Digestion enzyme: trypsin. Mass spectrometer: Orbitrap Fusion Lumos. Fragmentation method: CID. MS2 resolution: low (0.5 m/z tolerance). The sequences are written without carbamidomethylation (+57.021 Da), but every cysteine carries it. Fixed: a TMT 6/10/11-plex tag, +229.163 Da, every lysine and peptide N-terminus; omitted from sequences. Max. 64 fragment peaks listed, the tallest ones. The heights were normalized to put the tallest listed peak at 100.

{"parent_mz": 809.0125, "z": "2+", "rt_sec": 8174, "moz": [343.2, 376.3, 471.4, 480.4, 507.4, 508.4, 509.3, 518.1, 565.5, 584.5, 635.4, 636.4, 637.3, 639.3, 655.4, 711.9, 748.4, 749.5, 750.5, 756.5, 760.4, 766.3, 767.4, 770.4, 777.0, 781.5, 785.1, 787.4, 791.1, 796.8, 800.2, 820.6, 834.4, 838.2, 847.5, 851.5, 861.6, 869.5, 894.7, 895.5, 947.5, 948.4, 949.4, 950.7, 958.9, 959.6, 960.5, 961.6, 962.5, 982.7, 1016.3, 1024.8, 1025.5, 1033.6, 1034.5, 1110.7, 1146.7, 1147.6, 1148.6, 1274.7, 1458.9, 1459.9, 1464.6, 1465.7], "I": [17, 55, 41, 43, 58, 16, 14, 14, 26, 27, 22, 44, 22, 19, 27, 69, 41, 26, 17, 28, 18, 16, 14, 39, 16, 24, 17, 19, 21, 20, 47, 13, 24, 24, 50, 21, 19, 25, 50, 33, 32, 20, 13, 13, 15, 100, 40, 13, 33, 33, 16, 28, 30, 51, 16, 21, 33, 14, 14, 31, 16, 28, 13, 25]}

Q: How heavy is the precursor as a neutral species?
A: 1616.010 Da, the result of (m/z minus 1.00728) times 2.

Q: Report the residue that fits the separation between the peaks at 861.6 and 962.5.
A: Observed difference: 100.9. Matching residue: threonine (T). Residue mass: 101.0.

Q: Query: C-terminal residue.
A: Lysine (K).

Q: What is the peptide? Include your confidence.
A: LQIATLLQMK [99%]

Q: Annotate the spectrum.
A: 376.3 y1; 507.4 y2; 635.4 y3; 748.4 y4; 861.6 y5; 962.5 y6; 1033.6 y7; 1146.7 y8; 1274.7 y9; 343.2 b1; 471.4 b2; 584.5 b3; 655.4 b4; 756.5 b5; 869.5 b6; 982.7 b7; 1110.7 b8; 851.5 b6-H2O; 800.2 precursor-H2O²⁺; 508.4 y2 iso1; 1034.5 y7 iso1; 1147.6 y8 iso1

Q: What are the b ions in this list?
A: b1, b2, b3, b4, b5, b6, b7 and b8.

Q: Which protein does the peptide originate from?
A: Protein Spindly (SPDL1, Q96EA4), residues 298 to 307.

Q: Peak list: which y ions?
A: y1, y2, y3, y4, y5, y6, y7, y8 and y9.